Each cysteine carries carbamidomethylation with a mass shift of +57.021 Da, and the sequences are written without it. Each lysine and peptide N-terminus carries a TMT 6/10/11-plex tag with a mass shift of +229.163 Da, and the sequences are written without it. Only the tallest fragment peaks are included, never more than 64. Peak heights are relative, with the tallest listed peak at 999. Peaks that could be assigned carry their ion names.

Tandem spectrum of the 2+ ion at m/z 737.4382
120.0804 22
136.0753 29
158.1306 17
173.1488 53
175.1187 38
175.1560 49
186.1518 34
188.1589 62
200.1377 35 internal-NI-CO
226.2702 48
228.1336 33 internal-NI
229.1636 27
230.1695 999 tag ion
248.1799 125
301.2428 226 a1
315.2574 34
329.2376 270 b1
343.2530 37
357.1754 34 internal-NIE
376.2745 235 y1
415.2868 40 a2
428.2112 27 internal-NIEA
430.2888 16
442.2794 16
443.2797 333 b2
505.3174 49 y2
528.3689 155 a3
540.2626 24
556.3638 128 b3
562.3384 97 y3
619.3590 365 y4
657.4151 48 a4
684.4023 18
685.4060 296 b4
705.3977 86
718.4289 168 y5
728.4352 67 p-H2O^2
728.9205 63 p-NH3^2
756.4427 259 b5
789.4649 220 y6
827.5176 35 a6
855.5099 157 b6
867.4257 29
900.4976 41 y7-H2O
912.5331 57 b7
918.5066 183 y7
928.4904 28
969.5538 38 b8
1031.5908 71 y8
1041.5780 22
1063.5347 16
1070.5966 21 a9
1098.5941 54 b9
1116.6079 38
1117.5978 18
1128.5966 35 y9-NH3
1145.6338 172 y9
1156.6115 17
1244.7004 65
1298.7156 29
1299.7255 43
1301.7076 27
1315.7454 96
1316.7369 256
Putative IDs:
1) VNIEAVGGEK | almost certain
PTMs: only the fixed ones | Molecular formula: C59[13C]8H114N14[15N]2O20 | Calculated mass: 1472.8604 Da | Explained intensity: 78% | Measured neutral mass: 1472.862 Da | Order not fixed by the main ion series: none

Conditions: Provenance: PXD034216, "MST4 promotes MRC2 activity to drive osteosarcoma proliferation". The sample originates from Homo sapiens. Experimental condition: strain: SaOS-2; material: osteosarcoma cells; tmt mix: MST4 overexpression and empty vector control, three replicates each. Protein cleavage by trypsin. Instrument: Orbitrap Fusion; fragmentation: HCD.